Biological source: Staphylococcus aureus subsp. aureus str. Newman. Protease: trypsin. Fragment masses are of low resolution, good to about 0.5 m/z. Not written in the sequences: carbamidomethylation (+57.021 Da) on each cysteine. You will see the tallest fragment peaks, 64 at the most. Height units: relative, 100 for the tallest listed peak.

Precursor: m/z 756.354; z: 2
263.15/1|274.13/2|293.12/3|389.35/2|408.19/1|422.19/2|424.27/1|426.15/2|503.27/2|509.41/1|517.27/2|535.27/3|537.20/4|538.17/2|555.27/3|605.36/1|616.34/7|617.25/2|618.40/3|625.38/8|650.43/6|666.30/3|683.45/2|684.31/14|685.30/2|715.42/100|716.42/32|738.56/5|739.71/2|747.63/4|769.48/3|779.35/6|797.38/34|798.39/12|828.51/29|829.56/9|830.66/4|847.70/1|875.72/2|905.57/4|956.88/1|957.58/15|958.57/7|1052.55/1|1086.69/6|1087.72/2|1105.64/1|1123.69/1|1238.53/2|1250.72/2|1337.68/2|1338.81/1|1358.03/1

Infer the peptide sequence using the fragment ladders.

From precursor m/z 756.354 and charge 2+, the neutral mass comes to 1510.693 Da.

Stepping through the y ions from the C-terminus, beginning from water plus a proton (19.018):
y2 274.13: +255.11 = tentatively R + V, order unknown
y3 389.35: +115.22 = D
y5 618.40: +229.05 = tentatively D + N, or K/Q + T, order unknown
y6 715.42: +97.02 = P
y7 828.51: +113.09 = L/I
y8 957.58: +129.07 = E
y9 1086.69: +129.11 = E
The gap from the last y ion to the whole peptide (MH+) is 425.01, which corresponds to a gap of unknown composition

b series read N-terminus first; origin at a proton (1.007):
b2 263.15: +262.14 = tentatively D + F, or D + M(+15.99), or M + M, or V + Y, order unknown
b3 426.15: +163.00 = Y
b4 555.27: +129.12 = E
b5 684.31: +129.04 = E
b6 797.38: +113.07 = L/I
b? 1238.53: +441.15 = a gap of unknown composition
b? 1337.68: +99.15 = V
From: last b ion; to: whole peptide (MH+ - H2O); difference: 156.01 = R

The steps fix [262.14]YEELP[229.05]DVR, where a mass stands for residues that they leave open. L is written for L/I.

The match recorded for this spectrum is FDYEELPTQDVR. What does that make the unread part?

262.14: FD, 262.095 by calculation
229.05: TQ, 229.106 by calculation
The peptide's calculated mass is 1510.694 Da.

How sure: confident
Fragment matches: b2 = 263.15, y2 = 274.13, y3 = 389.35, b3-H2O = 408.19, b3 = 426.15, b4-H2O = 537.20, b4-H2O+i = 538.17, b4 = 555.27, y10-H2O^2 = 616.34, y5 = 618.40, y10^2 = 625.38, b5-H2O = 666.30, b5 = 684.31, b5+i = 685.30, y6 = 715.42, y6+i = 716.42, precursor-H2O^2 = 747.63, a6 = 769.48, b6-H2O = 779.35, b6 = 797.38, b6+i = 798.39, y7 = 828.51, y7+i = 829.56, y8 = 957.58, y8+i = 958.57, y9 = 1086.69, y9+i = 1087.72, b10 = 1238.53, b11 = 1337.68, b11+i = 1338.81